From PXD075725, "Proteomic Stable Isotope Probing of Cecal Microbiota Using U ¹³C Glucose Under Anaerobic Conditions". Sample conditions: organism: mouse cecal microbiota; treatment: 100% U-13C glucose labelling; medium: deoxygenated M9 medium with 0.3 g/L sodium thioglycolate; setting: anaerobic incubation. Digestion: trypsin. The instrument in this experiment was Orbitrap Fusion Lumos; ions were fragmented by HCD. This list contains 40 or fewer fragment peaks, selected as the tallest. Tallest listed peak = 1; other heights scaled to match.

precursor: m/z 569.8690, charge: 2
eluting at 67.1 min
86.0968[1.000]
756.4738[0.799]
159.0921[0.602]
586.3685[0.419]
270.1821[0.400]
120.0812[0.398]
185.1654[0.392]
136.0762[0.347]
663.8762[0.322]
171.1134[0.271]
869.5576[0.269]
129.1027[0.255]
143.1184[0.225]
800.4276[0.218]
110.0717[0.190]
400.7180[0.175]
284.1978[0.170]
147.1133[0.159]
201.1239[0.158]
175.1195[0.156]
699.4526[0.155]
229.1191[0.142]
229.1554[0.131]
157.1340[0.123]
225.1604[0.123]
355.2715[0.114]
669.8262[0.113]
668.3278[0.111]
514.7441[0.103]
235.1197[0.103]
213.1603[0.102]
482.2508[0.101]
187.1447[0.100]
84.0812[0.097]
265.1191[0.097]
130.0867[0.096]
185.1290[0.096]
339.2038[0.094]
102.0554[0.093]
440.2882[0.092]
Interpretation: LGVIGLGAIGIR (confidence 99%)
Modifications: none
Elemental formula: C52H95N15O13
Monoisotopic mass: 1137.7234 Da
Matched intensity: 51%
Backbone bonds with an ion: 6 of 11
Ion assignments:
- y(1), 175.1195
- y(6), 586.3685
- y(7), 699.4526
- y(8), 756.4738
- y(9), 869.5576
- b(2), 171.1134
- b(3), 270.1821
- b(5), 440.2882
- a(2), 143.1184
- internal AI-CO, 157.1340
- internal AI, 185.1290
- internal VI-CO, 185.1654
- internal VI, 213.1603
- internal IGL, 284.1978
- L/I immonium, 86.0968